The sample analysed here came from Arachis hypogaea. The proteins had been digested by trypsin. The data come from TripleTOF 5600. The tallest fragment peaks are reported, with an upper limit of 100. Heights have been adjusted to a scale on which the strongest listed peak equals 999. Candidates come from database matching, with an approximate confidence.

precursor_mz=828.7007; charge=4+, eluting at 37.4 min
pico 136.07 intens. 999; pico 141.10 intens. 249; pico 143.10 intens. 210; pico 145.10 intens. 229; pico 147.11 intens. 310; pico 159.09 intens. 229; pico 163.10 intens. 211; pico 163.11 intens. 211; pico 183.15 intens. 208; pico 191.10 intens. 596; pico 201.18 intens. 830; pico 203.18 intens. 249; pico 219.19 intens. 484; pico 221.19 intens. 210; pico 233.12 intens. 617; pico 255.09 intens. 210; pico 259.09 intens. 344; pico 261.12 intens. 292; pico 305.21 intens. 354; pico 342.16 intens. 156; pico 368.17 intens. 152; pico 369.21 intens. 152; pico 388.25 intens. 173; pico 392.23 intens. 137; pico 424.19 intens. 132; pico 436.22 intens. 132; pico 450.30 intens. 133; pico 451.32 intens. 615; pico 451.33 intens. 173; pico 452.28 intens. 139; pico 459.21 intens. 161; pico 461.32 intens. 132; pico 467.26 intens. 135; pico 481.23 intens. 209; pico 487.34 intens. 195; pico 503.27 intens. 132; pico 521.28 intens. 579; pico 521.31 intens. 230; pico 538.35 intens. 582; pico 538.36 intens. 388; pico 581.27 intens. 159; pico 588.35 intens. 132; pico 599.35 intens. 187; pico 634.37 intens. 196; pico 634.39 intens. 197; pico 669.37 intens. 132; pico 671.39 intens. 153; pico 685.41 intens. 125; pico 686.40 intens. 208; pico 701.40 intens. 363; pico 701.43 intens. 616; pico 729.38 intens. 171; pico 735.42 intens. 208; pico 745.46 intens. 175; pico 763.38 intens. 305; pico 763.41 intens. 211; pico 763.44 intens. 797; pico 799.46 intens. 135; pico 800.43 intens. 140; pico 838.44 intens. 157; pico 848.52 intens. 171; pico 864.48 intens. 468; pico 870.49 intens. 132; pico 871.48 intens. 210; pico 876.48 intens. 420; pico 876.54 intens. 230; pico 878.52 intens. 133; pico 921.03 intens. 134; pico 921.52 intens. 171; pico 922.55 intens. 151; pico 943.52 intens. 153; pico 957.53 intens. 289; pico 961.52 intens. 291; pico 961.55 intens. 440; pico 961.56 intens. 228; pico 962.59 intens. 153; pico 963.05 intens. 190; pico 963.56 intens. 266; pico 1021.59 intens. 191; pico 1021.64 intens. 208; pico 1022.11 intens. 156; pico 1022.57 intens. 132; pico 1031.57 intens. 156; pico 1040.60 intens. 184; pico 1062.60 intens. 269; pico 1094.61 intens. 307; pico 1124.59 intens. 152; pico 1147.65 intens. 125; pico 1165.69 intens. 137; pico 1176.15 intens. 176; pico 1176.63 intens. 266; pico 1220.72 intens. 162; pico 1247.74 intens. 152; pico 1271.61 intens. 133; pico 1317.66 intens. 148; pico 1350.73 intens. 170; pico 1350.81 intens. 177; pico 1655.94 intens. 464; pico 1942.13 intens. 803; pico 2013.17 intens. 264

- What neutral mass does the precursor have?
  3310.774 Da, i.e. (m/z − 1.00728) × 4.

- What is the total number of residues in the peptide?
  Residue count: 23.

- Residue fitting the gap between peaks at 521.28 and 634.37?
  Gap: 113.09 | Match: leucine or isoleucine (L/I) | Residue mass: 113.08

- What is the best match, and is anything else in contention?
  [iTRAQ8plex]-TDLEIPIAIRPTSETVM[Oxidation]YPYYSK[iTRAQ8plex]
Estimated confidence: confident

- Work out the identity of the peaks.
  136.07 → imm. Y
305.21 → cleaved tag
451.32 → y(1)
503.27 → b(2)-H2O
521.28 → b(2)
538.35 → y(2)
634.37 → b(3)
701.43 → y(3)
763.41 → b(4)
864.48 → y(4)
876.48 → b(5)
921.03 → b(14)^2
943.52 → y(5)-H2O
961.52 → y(5)
1094.61 → b(17)^2
1124.59 → y(6)
1271.61 → y(7)

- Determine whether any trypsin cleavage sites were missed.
  No missed cleavages.